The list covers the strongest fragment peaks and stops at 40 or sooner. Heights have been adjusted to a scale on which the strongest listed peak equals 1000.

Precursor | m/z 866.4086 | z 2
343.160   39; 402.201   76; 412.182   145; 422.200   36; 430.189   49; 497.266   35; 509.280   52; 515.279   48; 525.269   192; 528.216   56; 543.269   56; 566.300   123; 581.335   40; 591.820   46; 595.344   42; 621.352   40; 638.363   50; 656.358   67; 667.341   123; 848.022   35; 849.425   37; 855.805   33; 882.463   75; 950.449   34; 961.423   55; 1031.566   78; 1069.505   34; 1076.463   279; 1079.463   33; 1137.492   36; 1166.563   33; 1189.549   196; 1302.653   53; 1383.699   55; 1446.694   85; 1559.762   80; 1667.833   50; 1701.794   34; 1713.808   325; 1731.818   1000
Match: N[+0.9840]GLGSILDM[+15.9949]FTGGAFSK
Posterior probability: 90%
Mods: deamidation on N1 and oxidation on M9
Molecular formula: C76H118N18O26S
Precursor mass error: -9.2 ppm
Intensity explained: 68%
Cleavages seen: 9 of 16
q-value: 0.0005
From protein: Protein translocase subunit SecY (secY, A0A1M7D911)
Precursor neutral mass: 1730.803 Da
Ion assignments:
343.160  b(4)
412.182  b(5)-H2O
430.189  b(5)
509.280  y(5)
515.279  a(6)
525.269  b(6)-H2O
543.269  b(6)
566.300  y(6)
638.363  b(7)-H2O
656.358  b(7)
667.341  y(7)
1076.463  y(10)
1166.563  b(11)
1189.549  y(11)
1302.653  y(12)
1446.694  y(14)
1559.762  y(15)
1731.818  p

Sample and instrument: Species sampled: Flavobacterium johnsoniae. Enzyme: trypsin. Instrument for these spectra: timsTOF Pro.